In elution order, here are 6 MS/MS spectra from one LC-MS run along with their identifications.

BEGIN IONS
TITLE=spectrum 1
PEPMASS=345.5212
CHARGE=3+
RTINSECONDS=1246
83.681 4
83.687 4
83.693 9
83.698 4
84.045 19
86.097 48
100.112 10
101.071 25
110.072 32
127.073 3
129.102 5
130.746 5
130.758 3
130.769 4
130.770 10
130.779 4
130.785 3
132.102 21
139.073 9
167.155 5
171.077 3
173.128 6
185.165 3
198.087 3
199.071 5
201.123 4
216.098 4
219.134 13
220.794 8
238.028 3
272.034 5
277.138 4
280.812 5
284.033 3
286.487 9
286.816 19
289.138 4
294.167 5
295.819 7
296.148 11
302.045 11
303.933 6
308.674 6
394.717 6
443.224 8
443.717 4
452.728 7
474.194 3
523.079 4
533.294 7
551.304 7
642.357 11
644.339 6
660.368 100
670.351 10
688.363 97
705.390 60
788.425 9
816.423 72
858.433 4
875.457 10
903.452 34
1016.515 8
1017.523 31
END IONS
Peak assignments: 660.368 (a6), 688.363 (b6), 816.423 (b7), 86.097 (imm L/I), 903.452 (b8), 110.072 (imm H), 101.071 (imm Q), 132.102 (y1), 84.045 (imm Q-NH3), 219.134 (y2), 875.457 (a8), 670.351 (b6-H2O), 788.425 (a7), 139.073 (b2-NH3^2), 443.224 (b8-H2O^2), 551.304 (b5), 533.294 (b5-H2O), 294.167 (b2), 443.717 (b8-NH3^2), 216.098 (QS internal), 277.138 (b2-NH3), 201.123 (y2-H2O), 198.087 (QS-H2O internal)
Proposed peptides:
* HRVGTHQSL [98%]

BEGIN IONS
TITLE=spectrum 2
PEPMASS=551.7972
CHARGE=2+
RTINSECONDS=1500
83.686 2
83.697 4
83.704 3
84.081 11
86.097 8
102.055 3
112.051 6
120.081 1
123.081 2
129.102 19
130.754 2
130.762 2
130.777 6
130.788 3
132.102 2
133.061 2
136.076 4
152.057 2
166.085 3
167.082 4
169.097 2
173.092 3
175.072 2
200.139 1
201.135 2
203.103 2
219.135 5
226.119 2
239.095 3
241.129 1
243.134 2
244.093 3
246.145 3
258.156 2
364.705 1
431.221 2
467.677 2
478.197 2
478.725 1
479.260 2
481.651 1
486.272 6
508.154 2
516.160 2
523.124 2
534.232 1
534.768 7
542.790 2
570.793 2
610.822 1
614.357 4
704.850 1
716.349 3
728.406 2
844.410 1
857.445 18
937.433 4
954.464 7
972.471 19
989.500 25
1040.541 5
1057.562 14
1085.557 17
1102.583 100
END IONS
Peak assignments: 1102.583 (precursor), 857.445 (b7), 84.081 (imm K-NH3), 86.097 (imm L/I), 954.464 (b8-NH3), 486.272 (b4), 614.357 (b5), 246.145 (y2), 102.055 (imm E), 542.790 (precursor-H2O^2), 728.406 (b6), 258.156 (b2), 132.102 (y1), 364.705 (b6^2), 241.129 (b2-NH3)
Proposed peptides:
* TRVEKNENL [90%]

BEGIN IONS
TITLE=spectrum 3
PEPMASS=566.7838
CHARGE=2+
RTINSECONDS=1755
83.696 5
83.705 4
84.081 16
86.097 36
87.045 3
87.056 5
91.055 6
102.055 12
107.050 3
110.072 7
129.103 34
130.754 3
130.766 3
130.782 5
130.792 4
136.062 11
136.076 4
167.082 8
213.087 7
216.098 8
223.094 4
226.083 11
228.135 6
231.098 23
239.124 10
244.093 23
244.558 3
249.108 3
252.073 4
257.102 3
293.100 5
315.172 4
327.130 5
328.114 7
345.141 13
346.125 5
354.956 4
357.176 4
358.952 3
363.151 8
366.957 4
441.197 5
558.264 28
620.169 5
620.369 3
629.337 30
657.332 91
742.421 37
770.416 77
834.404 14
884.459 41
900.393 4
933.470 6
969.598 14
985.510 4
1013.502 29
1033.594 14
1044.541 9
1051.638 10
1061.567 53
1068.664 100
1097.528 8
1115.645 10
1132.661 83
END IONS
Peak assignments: 657.332 (b6), 770.416 (b7), 884.459 (b8), 742.421 (a7), 86.097 (imm L/I), 629.337 (a6), 1013.502 (b9), 558.264 (b5), 231.098 (y2-H2O), 345.141 (y3-H2O), 102.055 (y1-H2O), 363.151 (y3), 87.056 (imm N), 346.125 (y3-NH3), 357.176 (INE internal), 985.510 (a9), 249.108 (y2)
Proposed peptides:
* TRDGQVINET [99%]

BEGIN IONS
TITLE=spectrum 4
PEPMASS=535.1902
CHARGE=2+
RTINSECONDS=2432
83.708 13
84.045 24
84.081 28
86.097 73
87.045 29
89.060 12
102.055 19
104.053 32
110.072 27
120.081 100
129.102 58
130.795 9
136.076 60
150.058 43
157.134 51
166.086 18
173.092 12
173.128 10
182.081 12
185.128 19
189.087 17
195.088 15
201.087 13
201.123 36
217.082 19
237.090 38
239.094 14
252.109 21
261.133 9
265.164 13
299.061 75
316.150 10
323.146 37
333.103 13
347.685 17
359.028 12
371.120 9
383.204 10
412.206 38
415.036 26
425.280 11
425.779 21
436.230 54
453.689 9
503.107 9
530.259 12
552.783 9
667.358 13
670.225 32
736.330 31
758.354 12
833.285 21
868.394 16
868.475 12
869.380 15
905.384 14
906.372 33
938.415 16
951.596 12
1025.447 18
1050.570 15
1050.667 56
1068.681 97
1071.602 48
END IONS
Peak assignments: 136.076 (imm Y), 150.058 (y1), 237.090 (y2), 104.053 (imm M), 670.225 (b7), 110.072 (imm H), 833.285 (b8), 195.088 (b2)
Proposed peptides:
* GHMDDGGYSM [90%]

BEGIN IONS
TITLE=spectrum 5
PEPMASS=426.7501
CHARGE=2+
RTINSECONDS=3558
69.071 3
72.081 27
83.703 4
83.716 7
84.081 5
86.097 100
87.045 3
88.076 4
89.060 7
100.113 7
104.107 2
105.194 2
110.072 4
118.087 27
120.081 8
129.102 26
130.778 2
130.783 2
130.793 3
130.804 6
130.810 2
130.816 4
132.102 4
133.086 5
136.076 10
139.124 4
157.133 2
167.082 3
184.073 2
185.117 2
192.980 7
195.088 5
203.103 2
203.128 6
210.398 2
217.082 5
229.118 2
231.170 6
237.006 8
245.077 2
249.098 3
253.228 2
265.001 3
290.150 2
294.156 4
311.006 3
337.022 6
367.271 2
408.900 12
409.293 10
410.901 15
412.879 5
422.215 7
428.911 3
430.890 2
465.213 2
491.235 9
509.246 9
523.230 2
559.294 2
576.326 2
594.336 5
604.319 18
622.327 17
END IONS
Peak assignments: 86.097 (imm L/I), 118.087 (y1), 72.081 (imm V), 604.319 (b7-H2O), 622.327 (b7), 509.246 (b6), 491.235 (b6-H2O), 422.215 (b5), 231.170 (y2), 594.336 (a7), 195.088 (b2), 294.156 (b3), 110.072 (imm H)
Proposed peptides:
* GHVGASLIV [99%]

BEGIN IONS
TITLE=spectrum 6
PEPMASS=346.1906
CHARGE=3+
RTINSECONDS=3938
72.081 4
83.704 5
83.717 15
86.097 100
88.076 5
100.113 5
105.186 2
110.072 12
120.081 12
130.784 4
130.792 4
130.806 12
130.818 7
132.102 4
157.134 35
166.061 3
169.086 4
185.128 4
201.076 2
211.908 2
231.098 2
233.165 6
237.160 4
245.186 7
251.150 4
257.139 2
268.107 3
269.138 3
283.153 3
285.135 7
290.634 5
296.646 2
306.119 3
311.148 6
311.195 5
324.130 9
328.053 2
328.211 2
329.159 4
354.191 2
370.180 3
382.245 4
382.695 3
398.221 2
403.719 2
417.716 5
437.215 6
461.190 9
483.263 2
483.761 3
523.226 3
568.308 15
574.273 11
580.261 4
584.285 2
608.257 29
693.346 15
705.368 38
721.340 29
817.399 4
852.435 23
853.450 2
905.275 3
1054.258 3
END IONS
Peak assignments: 86.097 (imm L/I), 705.368 (y6), 157.134 (a2), 852.435 (y7), 568.308 (y5), 110.072 (imm H), 120.081 (imm F), 324.130 (HGE internal), 461.190 (HGEH internal), 285.135 (FH internal), 245.186 (y2), 437.215 (GEHL internal), 417.716 (y7-H2O^2), 132.102 (y1), 382.245 (y3), 185.128 (b2), 251.150 (HL internal), 306.119 (HGE-H2O internal), 257.139 (FH-CO internal), 483.263 (y8^2), 398.221 (LFH internal)
Proposed peptides:
* ALFHGEHLL [99%]

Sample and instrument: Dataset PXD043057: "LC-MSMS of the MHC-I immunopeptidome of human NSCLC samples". Organism: Homo sapiens. Digestion enzyme: none used. The experiment used orbitrap as its mass spectrometer.